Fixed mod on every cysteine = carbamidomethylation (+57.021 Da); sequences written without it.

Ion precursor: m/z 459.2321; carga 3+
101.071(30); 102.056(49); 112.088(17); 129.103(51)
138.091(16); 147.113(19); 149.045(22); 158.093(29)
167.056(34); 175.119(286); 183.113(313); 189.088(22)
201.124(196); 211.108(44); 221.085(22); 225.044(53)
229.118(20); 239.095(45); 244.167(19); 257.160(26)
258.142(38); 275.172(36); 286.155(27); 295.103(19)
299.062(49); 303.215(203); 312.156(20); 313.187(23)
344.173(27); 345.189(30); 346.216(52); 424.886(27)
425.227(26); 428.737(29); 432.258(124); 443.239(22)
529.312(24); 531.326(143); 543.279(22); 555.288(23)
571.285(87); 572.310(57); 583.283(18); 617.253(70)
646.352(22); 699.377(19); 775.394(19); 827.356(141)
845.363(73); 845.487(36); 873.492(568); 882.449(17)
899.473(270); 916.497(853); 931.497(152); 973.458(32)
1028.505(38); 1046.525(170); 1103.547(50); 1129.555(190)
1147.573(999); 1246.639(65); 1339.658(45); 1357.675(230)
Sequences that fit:
1) EVTDREDVEKR, probability 99%
Molecular formula: C55H94N18O23
Error: +0.4 ppm
Bond coverage: 10 of 10
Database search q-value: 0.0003
Protein match: tRNA pseudouridine synthase D (truD, A0A7H8UEI2)
Residues: 137-147
Neutral mass: 1374.674 Da
Order taken from the database: none
Explained peaks:
101.071(30) "unassigned"; 102.056(49) "a1"; 112.088(17) "imm. R-NH3"; 129.103(51) "unassigned"
138.091(16) "unassigned"; 147.113(19) "unassigned"; 149.045(22) "unassigned"; 158.093(29) "y1-NH3"
167.056(34) "unassigned"; 175.119(286) "y1"; 183.113(313) "unassigned"; 189.088(22) "unassigned"
201.124(196) "a2"; 211.108(44) "b2-H2O"; 221.085(22) "unassigned"; 225.044(53) "unassigned"
229.118(20) "b2"; 239.095(45) "unassigned"; 244.167(19) "unassigned"; 257.160(26) "y4-H2O^2+"
258.142(38) "unassigned"; 275.172(36) "unassigned"; 286.155(27) "unassigned"; 295.103(19) "unassigned"
299.062(49) "unassigned"; 303.215(203) "y2"; 312.156(20) "b3-H2O"; 313.187(23) "unassigned"
344.173(27) "unassigned"; 345.189(30) "unassigned"; 346.216(52) "unassigned"; 424.886(27) "unassigned"
425.227(26) "unassigned"; 428.737(29) "unassigned"; 432.258(124) "y3"; 443.239(22) "unassigned"
529.312(24) "unassigned"; 531.326(143) "y4"; 543.279(22) "unassigned"; 555.288(23) "unassigned"
571.285(87) "unassigned"; 572.310(57) "unassigned"; 583.283(18) "b5-H2O"; 617.253(70) "unassigned"
646.352(22) "y5"; 699.377(19) "unassigned"; 775.394(19) "y6"; 827.356(141) "b7-H2O"
845.363(73) "b7"; 845.487(36) "unassigned"; 873.492(568) "unassigned"; 882.449(17) "unassigned"
899.473(270) "unassigned"; 916.497(853) "unassigned"; 931.497(152) "y7"; 973.458(32) "unassigned"
1028.505(38) "y8-H2O"; 1046.525(170) "y8"; 1103.547(50) "unassigned"; 1129.555(190) "y9-H2O"
1147.573(999) "y9"; 1246.639(65) "y10"; 1339.658(45) "unassigned"; 1357.675(230) "unassigned"

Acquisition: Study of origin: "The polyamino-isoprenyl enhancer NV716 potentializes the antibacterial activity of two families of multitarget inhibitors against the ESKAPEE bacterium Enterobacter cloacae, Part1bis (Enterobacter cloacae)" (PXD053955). organism=Enterobacter cloacae. Sample conditions: strain: ATCC 23355; material: cell lysate; extract: streptavidin enrichment of click-labelled proteins. Enzyme: trypsin. Tandem mass spectra were obtained on Q Exactive Plus. Where isotope peaks gave a fragment's charge, it was converted to its singly charged m/z.